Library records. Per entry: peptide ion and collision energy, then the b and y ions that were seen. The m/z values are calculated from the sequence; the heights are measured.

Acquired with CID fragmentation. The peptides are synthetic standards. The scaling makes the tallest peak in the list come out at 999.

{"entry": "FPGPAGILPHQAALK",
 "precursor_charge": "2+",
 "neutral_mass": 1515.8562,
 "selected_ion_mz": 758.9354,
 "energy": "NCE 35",
 "mzs": [245.1284, 260.1969, 302.1499, 331.2340, 382.7243, 402.2711, 439.2664, 470.2398, 494.2742, 495.8084, 524.3191, 527.2612, 530.3297, 558.3035, 559.8376, 593.8220, 608.3641, 629.3406, 636.8748, 640.3453, 667.3886, 685.8826, 753.4294, 764.4413, 850.4822, 877.5254, 987.5411, 990.6095, 1047.6310, 1115.5996, 1118.6681, 1186.6367, 1215.7208, 1257.6738, 1272.7423, 1369.7950, 1370.7579],
 "intensities": [20, 40, 20, 50, 20, 80, 30, 90, 60, 20, 50, 90, 90, 130, 60, 230, 260, 629, 819, 210, 110, 999, 10, 659, 30, 629, 130, 160, 310, 130, 110, 130, 120, 80, 280, 50, 80],
 "annotation": ["b2", "y2", "b3", "y3", "y7++", "y4", "y8++", "b5", "b10++", "y9++", "y10++", "b6", "y5", "b11++", "y11++", "b12++", "y12++", "b13++", "y13++", "b7", "y6", "b14++", "b8", "y7", "b9", "y8", "b10", "y9", "y10", "b11", "y11", "b12", "y12", "b13", "y13", "y14", "b14"]}

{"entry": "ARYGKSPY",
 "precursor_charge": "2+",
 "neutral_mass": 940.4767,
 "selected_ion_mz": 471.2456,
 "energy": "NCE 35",
 "mzs": [182.0812, 228.1455, 279.1339, 332.1823, 357.6765, 366.1660, 380.7086, 391.2088, 435.7271, 448.2303, 576.3253, 663.3573, 714.3457, 760.4100],
 "intensities": [50, 50, 999, 20, 20, 330, 340, 20, 30, 120, 969, 460, 50, 10],
 "annotation": ["y1", "b2", "y2", "b6++", "y6++", "y3", "b7++", "b3", "y7++", "b4", "b5", "b6", "y6", "b7"]}

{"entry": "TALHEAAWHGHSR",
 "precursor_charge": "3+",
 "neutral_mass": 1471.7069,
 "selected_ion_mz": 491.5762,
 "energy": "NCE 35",
 "mzs": [173.0921, 175.1190, 228.6193, 262.1510, 286.1761, 297.1488, 390.1884, 399.2099, 423.2350, 425.7070, 456.2314, 461.2256, 509.2487, 525.7468, 537.7594, 552.2776, 593.2903, 594.2763, 606.2889, 623.3148, 649.8049, 650.8183, 686.3369, 694.3519, 779.3696, 880.4312, 921.4438],
 "intensities": [96, 21, 11, 32, 32, 138, 74, 74, 138, 64, 436, 191, 74, 266, 64, 53, 117, 999, 21, 32, 21, 669, 43, 85, 21, 74, 21],
 "annotation": ["b2", "y1", "y4++", "y2", "b3", "y5++", "y6++", "y3", "b4", "y7++", "y4", "y8++", "b9++", "y9++", "b10++", "b5", "y5", "y10++", "b11++", "b6", "b12++", "y11++", "y12++", "b7", "y6", "b8", "y8"]}

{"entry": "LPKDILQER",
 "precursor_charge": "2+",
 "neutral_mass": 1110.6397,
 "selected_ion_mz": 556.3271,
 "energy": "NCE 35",
 "mzs": [175.1190, 211.1441, 304.1616, 339.2391, 340.7207, 432.2201, 451.2587, 454.2660, 469.2713, 499.7851, 545.3042, 567.3501, 658.3882, 680.4341, 773.4152, 808.4927, 901.5101, 937.5353, 998.5629],
 "intensities": [40, 30, 30, 40, 20, 60, 869, 70, 20, 999, 170, 40, 150, 60, 350, 20, 160, 30, 20],
 "annotation": ["y1", "b2", "y2", "b3", "b6++", "y3", "y7++", "b4", "b8++", "y8++", "y4", "b5", "y5", "b6", "y6", "b7", "y7", "b8", "y8"]}

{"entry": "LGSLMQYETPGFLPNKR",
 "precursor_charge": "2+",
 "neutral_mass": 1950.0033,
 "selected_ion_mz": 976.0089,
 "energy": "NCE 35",
 "mzs": [417.2568, 464.7718, 502.2694, 514.3096, 515.2957, 627.3937, 630.3279, 661.3486, 725.3779, 774.4621, 790.8981, 793.3913, 831.4835, 847.4402, 890.9562, 919.4669, 922.4339, 928.5363, 1023.4816, 1029.5840, 1158.6266, 1321.6899, 1324.6241, 1437.7083, 1449.7485, 1580.7889, 1776.8989],
 "intensities": [10, 10, 30, 350, 70, 190, 40, 20, 50, 40, 150, 50, 50, 70, 90, 50, 50, 999, 70, 440, 330, 330, 100, 140, 130, 50, 20],
 "annotation": ["y3", "y8++", "b5", "y4", "y9++", "y5", "b6", "y11++", "y12++", "y6", "y13++", "b7", "y7", "y14++", "y15++", "y16++", "b8", "y8", "b9", "y9", "y10", "y11", "b12", "b13", "y12", "y13", "b16"]}

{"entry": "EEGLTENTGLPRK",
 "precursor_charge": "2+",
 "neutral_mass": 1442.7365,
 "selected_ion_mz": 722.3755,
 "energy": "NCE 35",
 "mzs": [316.1139, 400.2667, 508.2802, 513.3508, 564.8222, 570.3722, 593.3329, 649.3228, 657.8542, 659.2883, 671.4199, 785.4628, 914.5054, 1015.5531, 1044.4844, 1185.6586, 1297.6383],
 "intensities": [105, 999, 210, 158, 105, 421, 894, 105, 263, 53, 263, 631, 473, 894, 105, 105, 105],
 "annotation": ["b3", "y3", "y9++", "y4", "y10++", "y5", "y11++", "b12++", "y12++", "b6", "y6", "y7", "y8", "y9", "b10", "y11", "b12"]}

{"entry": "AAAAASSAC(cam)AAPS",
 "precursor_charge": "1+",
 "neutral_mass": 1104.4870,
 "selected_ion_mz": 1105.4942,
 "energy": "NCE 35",
 "mzs": [530.2569, 601.2940, 761.3246, 832.3618, 903.3989, 1000.4517],
 "intensities": [10, 50, 90, 260, 999, 30],
 "annotation": ["b7", "b8", "b9", "b10", "b11", "b12"]}

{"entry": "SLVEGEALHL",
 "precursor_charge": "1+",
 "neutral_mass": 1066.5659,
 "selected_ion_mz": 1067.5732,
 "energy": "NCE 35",
 "mzs": [382.2449, 429.2344, 453.2820, 486.2558, 582.3246, 615.2985, 639.3461, 686.3356, 768.3887, 799.4196, 867.4570, 936.4785],
 "intensities": [60, 10, 80, 20, 10, 20, 170, 150, 100, 200, 110, 999],
 "annotation": ["y3", "b4", "y4", "b5", "y5", "b6", "y6", "b7", "y7", "b8", "y8", "b9"]}